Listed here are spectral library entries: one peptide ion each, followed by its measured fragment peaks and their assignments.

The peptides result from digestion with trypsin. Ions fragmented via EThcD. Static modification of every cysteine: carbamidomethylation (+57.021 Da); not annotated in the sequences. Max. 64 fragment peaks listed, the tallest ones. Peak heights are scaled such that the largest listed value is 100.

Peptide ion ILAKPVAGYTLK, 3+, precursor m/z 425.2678
129.10 5 y1-H2O+
178.31 9
178.32 12
199.18 45 a2+
201.12 6
227.18 100 b2+
229.13 6
287.16 5
288.17 7
303.18 5
315.50 4
342.20 13
372.27 3
408.90 6
415.73 8
418.87 4
419.91 6
423.22 7
434.23 24
458.27 5
467.78 5
472.75 5
491.25 17
507.27 22
508.29 7 z4+
524.31 19 y4+
540.39 4 c5+
544.26 9
552.30 4
558.34 4
560.32 20
561.63 14
562.29 25
566.64 5
566.97 15
567.30 18
571.79 4
574.80 5
580.85 6 y11++
606.27 12
664.82 8
710.49 4 c7+
714.36 5
719.36 6
728.39 5
735.38 11
755.40 5
767.51 10 c8+
785.41 4
785.91 6
789.45 11
804.45 4
806.44 6
819.46 7
821.47 5
832.44 88
842.44 13
848.46 27
849.47 94
850.95 6
930.58 10 c9+
943.44 4
1118.63 5
1142.56 4
P(correct): 95%

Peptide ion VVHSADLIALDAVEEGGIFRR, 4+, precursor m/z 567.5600
178.32 100
204.13 7
272.12 6
353.23 5 c3+
418.24 17 b8++
422.22 6
440.26 5 c4+
453.75 6 b9++
454.58 5 y12+++
478.25 9 y13+++
493.26 5
493.76 12
510.30 8 b10++
528.78 5
529.78 12
531.92 5
532.26 12
559.80 7
560.96 47
562.31 7
580.81 6
621.81 4
624.82 6 y11++
626.32 6 c6+
640.33 8
641.33 11
681.36 11 y12++
709.37 5
711.36 11
712.37 15
713.37 18
716.88 23 y13++
722.38 7 b7+
809.93 6
810.94 7
820.93 5
821.95 5 z15++
822.45 8 z15++ M+1
835.46 5 b8+
841.94 23
842.92 5
843.43 5
849.94 18
850.44 39
862.50 11
872.42 5
874.42 7
879.47 5 z16++
914.98 9 z17++
958.50 9 z18++
967.01 4
1004.54 5
1027.03 14 z19++
1055.56 7 c20++
1105.09 8
1276.66 5
1277.67 10
1278.67 15
1420.73 5
1450.78 4 c14+
1567.78 4
1569.79 9
1732.42 4
1969.39 4
P(correct): 99%

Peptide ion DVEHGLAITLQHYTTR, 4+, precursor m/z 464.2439
148.51 27
178.32 96
178.32 57
187.11 20 a2+
215.14 16
247.15 17
258.12 12
310.67 20
344.15 12 b3+
346.69 22
360.66 25
361.20 12 z3+
366.18 32 internal VEH
379.89 11
425.19 17
430.71 14
447.12 33
453.48 12
459.74 37 y7++
459.99 21
460.49 23
503.80 59
510.27 44 y8++
524.26 16 z4+
541.28 13
547.29 52 y14+++
547.62 69 y14+++ M+1
566.81 15 y9++
568.33 100
580.10 15
594.32 31 z10++
597.83 16 c11++
598.65 19
598.98 47
621.25 46
661.32 17 z5+
666.36 32 c12++
666.87 44
667.85 12
668.33 29 c6+
674.88 15
687.35 12
695.86 16
713.48 12
720.32 17
722.35 12 b7+
739.37 13 c7+
747.89 28 c13++
750.87 13
773.80 13
790.38 13 z6+H+
798.41 18 c14++
798.91 20 c14++ M+1
814.43 15
848.93 57 c15++
863.44 22
863.94 33
866.39 20
1050.51 13
1066.58 41 c10+
1121.54 17
1194.64 15 c11+
1358.23 12
1363.66 14
P(correct): 99%

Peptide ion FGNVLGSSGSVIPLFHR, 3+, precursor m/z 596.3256
148.51 17
159.10 30 z1+
178.31 39
178.32 100
297.17 23 z2+H+
357.19 15
390.21 11 a4+
418.21 21 b4+
435.23 52 c4+
504.30 12
531.29 24 b5+
548.32 25 c5+
556.31 14 z4+
589.96 16
590.65 17 p-NH3+++
590.98 22 p-NH3+++ M+1
605.34 30 c6+
628.84 34 y12++
629.34 35 y12++ M+1
669.38 14 y5+
685.38 64 y13++
692.37 72 c7+
726.91 30 z14++
745.15 17
746.87 17
754.89 14
766.45 34 z6+
779.41 12 c8+
783.93 35 z15++
784.43 37 z15++ M+1
790.36 12
805.42 11
836.43 22 c9+
857.94 45
858.44 55
861.39 11
864.44 15
923.46 15 c10+
952.55 21 z8+
995.81 16
998.54 14
1009.57 13 z9+
1022.53 41 c11+
1096.60 64 z10+
1112.62 32 y10+
1160.55 22
1173.57 13
1183.63 25 z11+
1191.67 16
1232.67 14 c13+
1240.65 26 z12+
1256.67 17 y12+
1302.61 20
1345.75 21 c14+
1353.74 48 z13+
1363.70 15
1369.76 14 y13+
1388.66 15
1491.80 26 c15-H+
1492.81 31 c15+
1567.86 14 z15+H+
1629.80 37
1629.86 37
1630.86 45
P(correct): 99%

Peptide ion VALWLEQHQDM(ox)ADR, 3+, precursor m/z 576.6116
148.51 5
159.10 9 z1+
178.31 13
178.32 28
227.17 15
355.07 24
430.22 7
450.25 4
452.26 4 b4-H2O+
464.74 6
487.30 9 c4+
519.91 6 y12+++
527.28 4
563.24 6
568.82 6
569.31 8
600.39 6 c5+
607.23 6 z5+
612.35 15
623.25 6 y5+
626.35 7
628.36 4
629.78 5 y10++
714.81 4 z11++
715.31 4 z11++ M+1
722.82 17 y11++
729.43 17 c6+
735.28 12 z6+
741.39 14
756.40 4
757.41 6
771.35 8 z12++
779.36 8 y12++
798.41 7
799.42 12
799.96 4
806.87 7 z13++
814.43 5
834.91 9
872.34 11 z7+
912.46 23
928.47 34
994.55 14 c8+
1000.40 15 z8+
1025.56 32
1078.59 5
1095.63 20
1096.61 4
1110.63 57
1122.61 16 c9+
1127.65 9
1129.44 11 z9+
1137.54 4
1138.62 91
1153.56 4
1154.56 6
1154.64 31
1155.65 100
1237.63 13 c10+
1242.53 12 z10+
1384.67 8 c11+
1455.70 8 c12+
1456.70 8 c12+ M+1
1570.73 18 c13+
P(correct): 99%